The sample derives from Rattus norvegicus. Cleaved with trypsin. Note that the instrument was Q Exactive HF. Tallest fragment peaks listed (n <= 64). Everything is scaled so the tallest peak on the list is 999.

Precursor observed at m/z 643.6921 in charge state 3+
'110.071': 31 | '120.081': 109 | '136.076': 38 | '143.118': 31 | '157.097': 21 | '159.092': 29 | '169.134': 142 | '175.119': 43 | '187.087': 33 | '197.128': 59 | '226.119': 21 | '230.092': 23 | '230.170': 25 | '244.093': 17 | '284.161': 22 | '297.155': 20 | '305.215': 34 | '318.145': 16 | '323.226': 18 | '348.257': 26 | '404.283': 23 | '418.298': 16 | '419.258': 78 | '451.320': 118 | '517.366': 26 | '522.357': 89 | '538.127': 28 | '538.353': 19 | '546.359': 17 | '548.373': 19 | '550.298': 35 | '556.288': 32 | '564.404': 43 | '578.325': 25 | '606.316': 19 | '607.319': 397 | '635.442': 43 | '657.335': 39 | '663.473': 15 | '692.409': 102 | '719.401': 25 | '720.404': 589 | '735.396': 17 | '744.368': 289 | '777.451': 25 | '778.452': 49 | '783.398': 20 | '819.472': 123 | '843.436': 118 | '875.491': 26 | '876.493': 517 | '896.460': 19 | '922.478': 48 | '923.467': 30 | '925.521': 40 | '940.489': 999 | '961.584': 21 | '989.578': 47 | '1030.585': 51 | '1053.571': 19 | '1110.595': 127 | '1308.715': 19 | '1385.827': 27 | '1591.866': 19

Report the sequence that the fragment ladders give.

With a charge of 3+, the precursor at m/z 643.6921 amounts to 1928.054 Da as a neutral molecule.

y series read C-terminus first; origin at water plus a proton (19.018):
y1 175.119: +156.101 = R
y(n) 556.288: +381.169 = a gap that this step does not resolve
y(n) 657.335: +101.047 = T
y(n) 744.368: +87.033 = S
y(n) 843.436: +99.068 = V
y(n) 940.489: +97.053 = P
y(n) 1053.571: +113.082 = L/I
y(n) 1110.595: +57.024 = G
How far from the last y ion to MH+? 818.47 = a gap that this step does not resolve

b series, N-terminal end first, starting from the mass of a proton (1.007):
b1 419.258: +418.251 = N with the terminal +304.21
b2 550.298: +131.040 = M
b3 607.319: +57.021 = G
b4 720.404: +113.085 = L/I
b5 819.472: +99.068 = V
b6 876.493: +57.021 = G
b7 989.578: +113.085 = L/I

These steps get as far as [TMTpro]-NMGLVGLPVST[381.169]R, leaving the gaps open. Leu and Ile weigh the same, so both are written L.

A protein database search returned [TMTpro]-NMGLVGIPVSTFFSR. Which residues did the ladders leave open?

381.169 Da is FFS, whose residues add up to 381.169.
Peptide mass: 1928.051 Da (calculated).

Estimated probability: 99%
Assignments: 175.12 = y1; 556.29 = y4; 657.34 = y5; 744.37 = y6; 843.44 = y7; 940.49 = y8; 1053.57 = y9; 1110.60 = y10; 419.26 = b1; 550.30 = b2; 607.32 = b3; 720.40 = b4; 819.47 = b5; 876.49 = b6; 989.58 = b7; 922.48 = y8-H2O; 923.47 = y8-NH3; 692.41 = a4; 961.58 = a7; 157.10 = internal VG; 169.13 = internal PV-CO; 197.13 = internal PV; 284.16 = internal PVS; 120.08 = immonium F; 305.22 = tag ion